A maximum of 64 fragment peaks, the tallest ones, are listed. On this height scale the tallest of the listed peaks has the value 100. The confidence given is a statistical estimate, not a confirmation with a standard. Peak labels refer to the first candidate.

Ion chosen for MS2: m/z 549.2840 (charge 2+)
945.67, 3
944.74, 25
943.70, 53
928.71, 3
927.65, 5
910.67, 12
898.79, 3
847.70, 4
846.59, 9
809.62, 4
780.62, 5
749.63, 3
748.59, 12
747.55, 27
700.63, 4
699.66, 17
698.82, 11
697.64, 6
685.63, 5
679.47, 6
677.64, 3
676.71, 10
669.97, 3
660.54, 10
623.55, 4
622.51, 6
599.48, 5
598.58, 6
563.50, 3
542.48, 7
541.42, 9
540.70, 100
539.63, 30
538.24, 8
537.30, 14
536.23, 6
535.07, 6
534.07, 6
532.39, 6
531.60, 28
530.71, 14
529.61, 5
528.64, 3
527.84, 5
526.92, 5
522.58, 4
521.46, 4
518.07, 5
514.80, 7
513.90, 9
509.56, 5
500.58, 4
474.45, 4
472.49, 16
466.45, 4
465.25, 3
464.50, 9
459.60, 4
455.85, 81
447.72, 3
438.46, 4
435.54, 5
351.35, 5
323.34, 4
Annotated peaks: 531.60 y4, 660.54 y5 +E, 747.55 y6 +S, 846.59 y7 +V, 943.70 y8 +P, 472.49 y8++, 351.35 b4, 438.46 b5 +S, 809.62 b8 +EEL, 323.34 a4, 540.70 prec-H2O++, 748.59 y6 iso1, 847.70 y7 iso1, 944.74 y8 iso1
Top candidate: GPPVSEELNR
Chance of being right: 0.99
PTMs: none
Calculated monoisotopic mass: 1096.5513 Da
Source protein: Methyltransferase type 11 domain-containing protein (SELMODRAFT_175008, D8RWZ5)
Position in protein: 54-63
Taxon: Selaginella moellendorffii
Observed mass: 1096.553 Da
Residues the ladder does not order: G1-P2, E7-L8, N9-R10

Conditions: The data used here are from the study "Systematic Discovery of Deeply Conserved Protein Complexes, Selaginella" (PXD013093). The specimen is from Selaginella moellendorffii. The sample: run type: fraction series; material: green tissue; extract: native protein extract, size exclusion chromatography; fraction: SEC fraction 20. Protease: trypsin. The peptides were measured on Orbitrap Fusion Lumos. Expect fragment mass errors of up to 0.5 m/z.